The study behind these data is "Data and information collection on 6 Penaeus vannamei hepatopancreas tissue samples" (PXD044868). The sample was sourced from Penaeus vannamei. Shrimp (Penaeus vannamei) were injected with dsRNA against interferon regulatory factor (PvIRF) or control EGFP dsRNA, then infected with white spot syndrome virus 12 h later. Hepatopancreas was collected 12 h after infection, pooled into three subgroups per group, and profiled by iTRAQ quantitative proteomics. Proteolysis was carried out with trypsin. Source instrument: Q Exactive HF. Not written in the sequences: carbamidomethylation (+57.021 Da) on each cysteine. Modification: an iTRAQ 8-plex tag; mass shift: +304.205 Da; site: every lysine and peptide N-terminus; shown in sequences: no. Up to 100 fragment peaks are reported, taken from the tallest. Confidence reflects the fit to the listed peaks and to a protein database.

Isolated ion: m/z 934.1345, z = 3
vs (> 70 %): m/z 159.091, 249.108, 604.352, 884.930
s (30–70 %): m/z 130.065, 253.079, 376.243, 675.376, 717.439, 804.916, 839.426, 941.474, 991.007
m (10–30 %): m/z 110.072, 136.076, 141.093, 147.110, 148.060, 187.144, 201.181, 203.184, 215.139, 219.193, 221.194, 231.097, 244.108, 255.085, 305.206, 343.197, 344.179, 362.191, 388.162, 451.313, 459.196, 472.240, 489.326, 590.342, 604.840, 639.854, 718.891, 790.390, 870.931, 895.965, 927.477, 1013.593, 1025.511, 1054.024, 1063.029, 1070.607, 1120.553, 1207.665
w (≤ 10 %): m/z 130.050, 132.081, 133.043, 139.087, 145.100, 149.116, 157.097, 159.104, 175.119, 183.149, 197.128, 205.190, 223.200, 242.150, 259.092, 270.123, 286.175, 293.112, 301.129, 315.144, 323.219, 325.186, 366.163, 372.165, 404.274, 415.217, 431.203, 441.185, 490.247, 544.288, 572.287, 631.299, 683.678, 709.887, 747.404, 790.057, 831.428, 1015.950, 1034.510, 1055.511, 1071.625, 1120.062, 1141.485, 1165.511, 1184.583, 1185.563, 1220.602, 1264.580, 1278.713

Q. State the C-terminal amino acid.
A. Glutamate (E).

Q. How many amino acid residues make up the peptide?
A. The peptide has 25 residues.

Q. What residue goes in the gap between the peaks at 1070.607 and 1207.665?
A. Observed 137.058, residue mass 137.059, matched to histidine (H).

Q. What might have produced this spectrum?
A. AIDIPAQGHAASGDCIVSGWGALTE (99%)

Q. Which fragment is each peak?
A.
148.06  y1
249.11  y2
362.19  y3
490.25  y5
376.24  b1
489.33  b2
604.35  b3
717.44  b4
1013.59  b7
1070.61  b8
1207.67  b9
1278.71  b10
639.85  b10++
675.38  b11++
718.89  b12++
747.40  b13++
804.92  b14++
884.93  b15++
941.47  b16++
991.01  b17++
1034.51  b18++
1063.03  b19++
1184.58  b21++
130.05  y1-H2O
231.10  y2-H2O
344.18  y3-H2O
415.22  y4-H2O
472.24  y5-H2O
709.89  b12-H2O++
1025.51  b18-H2O++
1054.02  b19-H2O++
187.14  int LT-CO
197.13  int LT-H2O
215.14  int LT
242.15  int GAL
244.11  int GW
286.18  int ALT
301.13  int GWG
315.14  int WGA
343.20  int GALT
372.17  int GWGA
388.16  int SGWG
110.07  imm(H)
133.04  imm(C(cam))
159.09  imm(W)

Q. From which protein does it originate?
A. Trypsinogen 2 (C7M84_012950, A0A3R7M136), residues 147 to 171; the same sequence is also encoded elsewhere (other genes: 4).